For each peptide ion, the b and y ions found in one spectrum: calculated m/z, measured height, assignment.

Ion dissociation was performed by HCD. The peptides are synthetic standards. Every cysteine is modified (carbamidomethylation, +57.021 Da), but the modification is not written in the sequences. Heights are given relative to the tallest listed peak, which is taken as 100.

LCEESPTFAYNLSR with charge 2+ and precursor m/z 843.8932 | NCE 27
175.119 2 y1
262.151 6 y2
274.122 34 b2
375.235 4 y3
403.165 14 b3
489.278 9 y4
532.207 9 b4
534.777 4 y9^2+
578.293 2 y10^2+
619.239 6 b5
652.341 14 y5
723.378 18 y6
787.351 6 y13^2+
817.340 1 b7
870.447 9 y7
964.408 2 b8
971.495 7 y8
1035.445 2 b9
1068.547 100 y9
1155.579 47 y10
1284.622 25 y11
1413.664 42 y12

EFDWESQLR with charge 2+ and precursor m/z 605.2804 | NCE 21
175.119 15 y1
277.118 17 b2
288.203 17 y2
392.145 13 b3
409.711 17 y6^2+
416.262 14 y3
467.225 13 y7^2+
503.294 89 y4
540.759 4 y8^2+
578.225 5 b4
632.336 100 y5
707.267 6 b5
794.299 2 b6
818.416 35 y6
933.442 52 y7
1035.442 1 b8

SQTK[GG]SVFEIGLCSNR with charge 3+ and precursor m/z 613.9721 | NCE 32
175.119 11 y1
216.098 12 b2
268.616 3 y4^2+
289.162 2 y2
317.146 4 b3
376.194 12 y3
410.211 3 y7^2+
511.251 2 b8^2+
536.225 43 y4
559.283 2 b4
596.304 3 b10^2+
649.309 21 y5
706.330 100 y6
745.384 6 b6
762.385 3 y12^2+
819.414 32 y7
892.452 3 b7
948.457 14 y8
1021.495 9 b8
1095.525 8 y9
1281.626 4 y11

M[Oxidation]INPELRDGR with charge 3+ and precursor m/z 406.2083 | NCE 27
175.119 2 y1
232.140 30 y2
252.138 3 y4^2+
261.127 8 b2
308.680 42 y5^2+
347.167 4 y3
373.201 6 y6^2+
375.170 3 b3
421.728 72 y7^2+
478.749 100 y8^2+
535.291 26 y9^2+

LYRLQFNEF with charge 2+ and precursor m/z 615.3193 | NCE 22
166.086 53 y1
277.155 6 b2
295.129 22 y2
409.172 13 y3
433.256 19 b3
468.259 18 b7^2+
532.780 100 b8^2+
546.340 12 b4
556.240 15 y4
674.398 60 b5
684.299 4 y5
797.383 6 y6
935.510 68 b7
953.484 15 y7
1064.552 63 b8
1116.547 4 y8

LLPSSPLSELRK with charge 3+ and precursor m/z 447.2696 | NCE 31
147.113 11 y1
208.653 1 y3^2+
227.175 27 b2
303.214 4 y2
316.690 5 y5^2+
416.298 13 y3
421.758 45 y7^2+
465.274 34 y8^2+
508.790 23 y9^2+
545.341 9 y4
557.317 100 y10^2+
613.859 3 y11^2+
632.373 37 y5
745.457 10 y6
842.509 49 y7
929.541 21 y8
1016.573 24 y9

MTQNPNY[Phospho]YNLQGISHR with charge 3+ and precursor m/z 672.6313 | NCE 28
175.119 8 y1
233.095 8 b2
312.178 4 y2
399.210 34 y3
475.197 7 b4
569.315 62 y5
697.374 39 y6
722.822 7 y11^2+
771.348 100 y12^2+
810.458 8 y7
828.370 19 y13^2+
924.501 17 y8
929.322 12 b7
1087.564 7 y9
1206.429 6 b9
1330.594 4 y10

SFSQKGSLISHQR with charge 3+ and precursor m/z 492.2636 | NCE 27
175.119 3 y1
220.622 5 y3^2+
235.108 15 b2
264.138 13 y4^2+
303.178 8 y2
320.680 8 y5^2+
440.236 15 y3
449.249 8 y8^2+
513.296 18 y9^2+
527.268 56 y4
577.325 5 y10^2+
620.841 100 y11^2+
640.353 15 y5
694.376 5 y12^2+
722.347 8 b7
835.431 21 b8
897.490 8 y8

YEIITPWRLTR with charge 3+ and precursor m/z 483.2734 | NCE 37
175.119 24 y1
276.167 2 y2
293.113 33 b2
366.219 2 y5^2+
389.251 6 y3
414.746 29 y6^2+
465.269 31 y7^2+
521.811 52 y8^2+
578.353 100 y9^2+
642.875 44 y10^2+
828.484 10 y6
929.532 5 y7
1042.616 2 y8

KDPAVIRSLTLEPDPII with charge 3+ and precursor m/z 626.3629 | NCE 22
132.102 19 y1
244.129 6 b2
245.186 3 y2
342.239 17 y3
490.798 3 b9^2+
541.322 4 b10^2+
554.318 6 y5
597.864 7 b11^2+
662.385 31 b12^2+
710.912 1 b13^2+
768.425 100 b14^2+
816.951 47 b15^2+
873.493 41 b16^2+
874.993 2 y16^2+

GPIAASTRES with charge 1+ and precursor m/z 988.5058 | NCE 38
155.081 100 b2
235.092 4 y2
268.166 87 b3
339.203 84 b4
391.194 19 y3
410.240 41 b5
492.241 31 y4
497.272 14 b6
579.273 15 y5
650.310 13 y6
721.348 11 y7
754.421 39 b8
834.432 4 y8
883.463 27 b9

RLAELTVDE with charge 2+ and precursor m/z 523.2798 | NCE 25
148.060 28 y1
263.087 85 y2
341.230 2 b3
342.706 7 b6^2+
362.156 9 y3
392.240 2 b7^2+
449.753 4 b8^2+
463.203 4 y4
470.272 7 b4
576.288 1 y5
583.356 19 b5
684.404 43 b6
783.472 100 b7
898.499 45 b8